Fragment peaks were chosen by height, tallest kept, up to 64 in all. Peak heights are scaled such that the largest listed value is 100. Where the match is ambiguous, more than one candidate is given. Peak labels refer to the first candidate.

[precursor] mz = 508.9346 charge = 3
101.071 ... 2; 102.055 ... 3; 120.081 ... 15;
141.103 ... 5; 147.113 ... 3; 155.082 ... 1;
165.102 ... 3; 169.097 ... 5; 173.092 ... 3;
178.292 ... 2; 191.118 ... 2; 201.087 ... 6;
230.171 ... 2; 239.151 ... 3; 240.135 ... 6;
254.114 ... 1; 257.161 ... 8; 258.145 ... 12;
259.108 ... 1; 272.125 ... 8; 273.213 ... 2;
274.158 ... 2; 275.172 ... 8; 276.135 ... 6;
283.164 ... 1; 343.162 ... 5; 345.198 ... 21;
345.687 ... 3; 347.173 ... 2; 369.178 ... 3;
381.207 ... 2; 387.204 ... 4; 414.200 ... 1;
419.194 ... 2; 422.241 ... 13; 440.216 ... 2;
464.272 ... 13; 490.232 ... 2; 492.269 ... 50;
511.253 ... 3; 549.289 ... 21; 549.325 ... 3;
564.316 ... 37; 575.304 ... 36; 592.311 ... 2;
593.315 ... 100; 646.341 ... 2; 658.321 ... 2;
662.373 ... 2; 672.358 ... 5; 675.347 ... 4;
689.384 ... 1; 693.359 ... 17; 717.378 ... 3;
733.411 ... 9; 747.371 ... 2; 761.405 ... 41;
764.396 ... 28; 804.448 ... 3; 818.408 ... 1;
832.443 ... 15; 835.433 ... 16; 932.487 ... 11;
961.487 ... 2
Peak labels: no ion series assigned
Hits: unidentified
Precursor neutral mass: 1523.782 Da

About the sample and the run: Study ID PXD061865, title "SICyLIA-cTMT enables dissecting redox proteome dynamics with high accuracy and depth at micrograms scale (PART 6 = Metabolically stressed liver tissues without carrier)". Source organism: Mus musculus. Digest: trypsin. What were the spectra measured on? Orbitrap Fusion Lumos. Where isotope peaks gave a fragment's charge, it was converted to its singly charged m/z.